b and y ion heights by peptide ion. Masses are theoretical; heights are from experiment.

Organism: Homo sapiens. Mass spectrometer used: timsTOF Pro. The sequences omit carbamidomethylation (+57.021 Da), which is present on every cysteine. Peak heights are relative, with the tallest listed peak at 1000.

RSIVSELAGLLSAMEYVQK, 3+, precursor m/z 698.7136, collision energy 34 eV
275.171:273(y2) 374.240:791(y3) 428.748:200(b8++) 456.293:200(b4) 457.259:518(b9++) 513.801:382(b10++)
534.773:218(y9++) 537.303:391(y4) 613.859:491(b12++) 666.346:400(y5) 672.367:409(b6) 714.898:318(b14++)
785.452:436(b7) 797.386:173(y6) 856.489:200(b8) 868.423:436(y7) 869.458:191(y16++) 913.510:1000(b9)
955.455:563(y8) 1026.594:582(b10) 1068.539:400(y9) 1139.678:382(b11)

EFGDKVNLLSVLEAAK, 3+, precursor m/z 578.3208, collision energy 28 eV
289.187:869(y3) 359.211:344(y7++) 418.230:623(y4) 531.314:328(y5) 630.382:967(y6) 676.330:312(b6)
717.414:1000(y7) 728.922:656(y14++) 830.498:148(y8) 1057.625:312(y10)

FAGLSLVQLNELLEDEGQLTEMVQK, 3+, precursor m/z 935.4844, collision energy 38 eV
505.280:889(y4) 735.371:722(y6) 848.455:648(y7) 994.996:1000(y17++) 1033.535:407(y9) 1172.631:463(b11)
1277.604:222(y11) 1285.715:352(b12) 1398.799:574(b13) 1527.842:185(b14)

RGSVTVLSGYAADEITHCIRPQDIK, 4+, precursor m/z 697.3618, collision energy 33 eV
260.197:587(y2) 357.219:1000(b7++) 501.278:500(b5) 600.346:533(b6) 634.332:598(y10++) 857.484:120(b9)
869.520:467(y7) 1037.505:467(y18++) 1380.742:196(y11)

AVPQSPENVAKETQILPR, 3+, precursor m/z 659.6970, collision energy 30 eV
428.748:882(y7++) 483.256:694(b5) 492.795:471(y8++) 823.394:271(b8) 856.489:1000(y7) 984.584:482(y8)
993.500:353(b10) 1121.595:235(b11)

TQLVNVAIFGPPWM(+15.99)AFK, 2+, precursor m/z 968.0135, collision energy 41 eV
294.181:176(y2) 343.198:500(b3) 442.266:83(b4) 512.254:269(y4) 556.309:102(b5) 655.377:509(b6)
726.414:352(b7) 795.386:204(y6) 839.499:185(b8) 892.439:1000(y7) 949.460:361(y8) 1043.588:93(b10)
1096.528:361(y9) 1280.650:231(y11) 1379.718:417(y12) 1493.761:204(y13)

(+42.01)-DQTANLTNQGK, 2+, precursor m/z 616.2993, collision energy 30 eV
204.134:1000(y2) 387.151:662(b3) 685.315:818(b6) 774.410:714(y7) 1085.486:571(b10)

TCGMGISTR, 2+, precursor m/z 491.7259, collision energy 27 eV
262.086:140(b2) 276.167:244(y2) 319.107:206(b3) 363.199:102(y3) 450.148:270(b4) 476.283:430(y4)
533.304:689(y5) 664.345:224(y6) 721.366:1000(y7) 881.397:352(y8)

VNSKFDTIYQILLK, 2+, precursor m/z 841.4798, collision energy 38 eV
214.119:636(b2) 260.197:870(y2) 301.151:675(b3) 373.281:974(y3) 429.246:1000(b4) 486.365:948(y4)
576.314:428(b5) 614.424:896(y5) 691.341:649(b6) 777.487:753(y6) 792.389:377(b7) 890.571:117(y7)
905.473:520(b8) 991.619:273(y8) 1068.536:273(b9) 1106.646:506(y9) 1196.595:117(b10) 1253.714:1000(y10)
1309.679:143(b11) 1381.809:571(y11) 1422.763:428(b12) 1468.841:442(y12) 1535.847:532(b13)

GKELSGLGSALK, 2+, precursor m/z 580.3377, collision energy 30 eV
260.197:247(y2) 315.166:177(b3) 331.234:382(y3) 418.266:253(y4) 428.250:462(b4) 475.287:382(y5)
515.282:210(b5) 572.304:263(b6) 588.372:59(y6) 645.393:457(y7) 685.388:48(b7) 732.425:1000(y8)
829.441:54(b9) 845.509:376(y9) 900.479:97(b10) 974.552:823(y10) 1013.563:48(b11)

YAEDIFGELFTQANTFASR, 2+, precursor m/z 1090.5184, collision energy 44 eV
479.177:587(b4) 480.257:1000(y4) 581.304:365(y5) 592.261:302(b5) 695.347:302(y6) 766.384:619(y7)
894.443:143(y8) 925.394:508(b8) 995.490:730(y9) 1038.478:175(b9) 1142.559:333(y10) 1185.546:286(b10)
1255.643:349(y11) 1384.686:746(y12) 1441.707:937(y13) 1588.775:603(y14)

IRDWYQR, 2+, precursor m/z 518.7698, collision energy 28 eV
270.192:476(b2) 303.178:800(y2) 385.219:1000(b3) 466.241:267(y3) 571.299:381(b4) 652.320:724(y4)
734.362:267(b5) 767.347:905(y5) 862.421:505(b6)

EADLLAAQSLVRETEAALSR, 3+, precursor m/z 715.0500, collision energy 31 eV
316.114:382(b3) 566.309:451(y10++) 646.352:588(y6) 666.367:598(y12++) 801.434:667(y15++) 813.920:696(b15++)
857.976:1000(y16++)